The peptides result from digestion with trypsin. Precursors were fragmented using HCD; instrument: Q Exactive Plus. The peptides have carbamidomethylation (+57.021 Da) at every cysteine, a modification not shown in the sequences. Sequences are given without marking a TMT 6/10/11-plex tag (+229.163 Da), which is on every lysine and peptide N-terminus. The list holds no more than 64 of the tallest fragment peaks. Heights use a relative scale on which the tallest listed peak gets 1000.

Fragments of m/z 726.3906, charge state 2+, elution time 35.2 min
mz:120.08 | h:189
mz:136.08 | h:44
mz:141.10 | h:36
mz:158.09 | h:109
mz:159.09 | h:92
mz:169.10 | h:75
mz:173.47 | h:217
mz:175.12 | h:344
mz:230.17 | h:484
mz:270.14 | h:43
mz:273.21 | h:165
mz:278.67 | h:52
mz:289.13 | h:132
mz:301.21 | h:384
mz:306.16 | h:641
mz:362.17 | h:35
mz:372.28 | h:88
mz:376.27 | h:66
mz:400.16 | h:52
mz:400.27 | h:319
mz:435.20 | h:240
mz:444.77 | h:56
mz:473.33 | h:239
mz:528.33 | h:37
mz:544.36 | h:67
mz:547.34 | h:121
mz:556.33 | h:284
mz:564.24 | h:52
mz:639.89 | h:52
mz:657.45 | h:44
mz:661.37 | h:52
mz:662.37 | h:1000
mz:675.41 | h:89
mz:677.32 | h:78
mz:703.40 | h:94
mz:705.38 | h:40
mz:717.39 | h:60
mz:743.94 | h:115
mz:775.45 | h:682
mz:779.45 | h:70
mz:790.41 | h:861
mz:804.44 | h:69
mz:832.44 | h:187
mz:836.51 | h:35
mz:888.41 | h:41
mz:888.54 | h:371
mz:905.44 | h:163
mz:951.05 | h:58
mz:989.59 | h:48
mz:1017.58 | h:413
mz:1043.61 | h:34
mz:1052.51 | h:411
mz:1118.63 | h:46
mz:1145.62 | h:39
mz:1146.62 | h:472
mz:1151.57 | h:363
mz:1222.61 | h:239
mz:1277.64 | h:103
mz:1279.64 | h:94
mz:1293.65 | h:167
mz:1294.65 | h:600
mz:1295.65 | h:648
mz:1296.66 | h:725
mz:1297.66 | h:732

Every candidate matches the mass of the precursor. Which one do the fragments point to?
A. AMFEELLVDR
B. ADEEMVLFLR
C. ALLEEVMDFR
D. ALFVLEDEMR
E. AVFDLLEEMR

E; AVFDLLEEMR.

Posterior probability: 99%
What each peak is:
| m/z | ion |
|---|---|
| 120.08 | imm. F |
| 158.09 | y1-NH3+ |
| 175.12 | y1+ |
| 230.17 | cleaved tag |
| 273.21 | a1+ |
| 289.13 | y2-NH3+ |
| 301.21 | b1+ |
| 306.16 | y2+ |
| 362.17 | int VFD |
| 372.28 | a2+ |
| 400.27 | b2+ |
| 435.20 | y3+ |
| 547.34 | b3+ |
| 564.24 | y4+ |
| 662.37 | b4+ |
| 677.32 | y5+ |
| 717.39 | precursor-H2O++ |
| 775.45 | b5+ |
| 790.41 | y6+ |
| 888.41 | y7-NH3+ |
| 888.54 | b6+ |
| 905.44 | y7+ |
| 989.59 | a7+ |
| 1017.58 | b7+ |
| 1052.51 | y8+ |
| 1118.63 | a8+ |
| 1146.62 | b8+ |
| 1151.57 | y9+ |